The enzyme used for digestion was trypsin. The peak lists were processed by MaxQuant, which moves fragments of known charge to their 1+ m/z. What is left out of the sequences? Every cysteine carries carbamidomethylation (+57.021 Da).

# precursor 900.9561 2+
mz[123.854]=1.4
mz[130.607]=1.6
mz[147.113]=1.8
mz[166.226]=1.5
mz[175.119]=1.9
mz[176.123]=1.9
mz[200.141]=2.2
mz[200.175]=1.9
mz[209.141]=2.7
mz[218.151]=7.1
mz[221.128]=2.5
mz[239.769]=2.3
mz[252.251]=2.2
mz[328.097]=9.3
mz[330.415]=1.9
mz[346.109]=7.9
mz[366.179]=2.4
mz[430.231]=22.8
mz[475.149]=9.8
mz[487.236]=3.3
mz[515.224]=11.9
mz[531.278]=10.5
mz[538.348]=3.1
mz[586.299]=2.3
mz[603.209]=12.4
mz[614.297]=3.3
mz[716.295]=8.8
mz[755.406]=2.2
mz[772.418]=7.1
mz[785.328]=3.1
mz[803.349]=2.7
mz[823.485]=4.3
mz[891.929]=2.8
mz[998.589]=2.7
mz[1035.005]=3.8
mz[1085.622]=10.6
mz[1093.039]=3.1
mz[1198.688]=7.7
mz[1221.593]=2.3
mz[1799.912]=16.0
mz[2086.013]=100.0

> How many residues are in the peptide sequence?
16 amino acid residues.

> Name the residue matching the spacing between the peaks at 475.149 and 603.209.
Observed 128.060, residue mass 128.059, matched to glutamine (Q).

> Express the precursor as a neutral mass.
It comes to 1799.898 Da, via (m/z − 1.00728) × 2.

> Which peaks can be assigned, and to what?
147.11 y1 +K; 218.15 y2 +A; 430.23 y4 +PD; 531.28 y5 +T; 772.42 y7 +QI; 998.59 y9 +LI; 1085.62 y10 +S; 346.11 b3 +(pyro)-QSM(ox); 475.15 b4 +E; 603.21 b5 +Q; 716.30 b6 +L; 200.14 y2-H2O; 328.10 b3-H2O

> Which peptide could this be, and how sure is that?
- (pyro)-QSM(ox)EQLSLIQITPDAK - 99%

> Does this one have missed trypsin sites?
The peptide contains none.

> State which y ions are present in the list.
y1, y2, y4, y5, y7, y9 and y10.

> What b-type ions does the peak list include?
b3, b4, b5 and b6.

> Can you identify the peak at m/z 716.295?
That's b6 at m/z 716.295, in other words the first 6 residues (QSMEQL), charge 1+.